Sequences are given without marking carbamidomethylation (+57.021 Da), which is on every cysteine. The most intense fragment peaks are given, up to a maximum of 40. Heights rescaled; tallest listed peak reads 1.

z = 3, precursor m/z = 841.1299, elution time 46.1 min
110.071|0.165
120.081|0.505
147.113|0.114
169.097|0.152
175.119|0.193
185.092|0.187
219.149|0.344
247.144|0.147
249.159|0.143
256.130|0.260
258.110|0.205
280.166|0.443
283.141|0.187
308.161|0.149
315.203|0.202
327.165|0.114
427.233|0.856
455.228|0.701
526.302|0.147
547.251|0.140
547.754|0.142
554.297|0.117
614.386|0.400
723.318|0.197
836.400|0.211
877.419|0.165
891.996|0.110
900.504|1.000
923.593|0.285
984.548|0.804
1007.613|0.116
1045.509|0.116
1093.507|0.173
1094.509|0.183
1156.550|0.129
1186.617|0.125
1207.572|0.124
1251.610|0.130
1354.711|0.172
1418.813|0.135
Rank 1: (pyro)-QPVFVPAPGQVQETHPVLPLKEK (0.90)
PTMs: cyclisation to pyroglutamate on the N-terminus
Chemical formula: C118H185N29O32
Mass error: -2.4 ppm
Cleavages seen: 8 of 22
Taxon: Bos taurus
Precursor neutral mass: 2520.368 Da
Peak assignments: H immonium 110.07, F immonium 120.08, y1 147.11, internal-PA 169.10, internal-VF-28 219.15, internal-VF 247.14, internal-QE 258.11, a3 280.17, internal-PGQ 283.14, b3 308.16, a4 427.23, b4 455.23, a5 526.30, b5 554.30, y5 614.39, y16-17^2 892.00, y16^2 900.50, y8 923.59, y18^2 984.55, y12 1418.81

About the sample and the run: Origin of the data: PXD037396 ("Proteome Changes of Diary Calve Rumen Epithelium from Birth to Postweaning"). The analysed material came from Bos taurus. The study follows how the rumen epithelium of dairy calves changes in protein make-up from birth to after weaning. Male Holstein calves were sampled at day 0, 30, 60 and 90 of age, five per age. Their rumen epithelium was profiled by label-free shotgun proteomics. Sample conditions: strain: Holstein; material: rumen epithelium. The peptides come from proteins digested with trypsin. MS/MS on Q Exactive HF, fragmentation by HCD.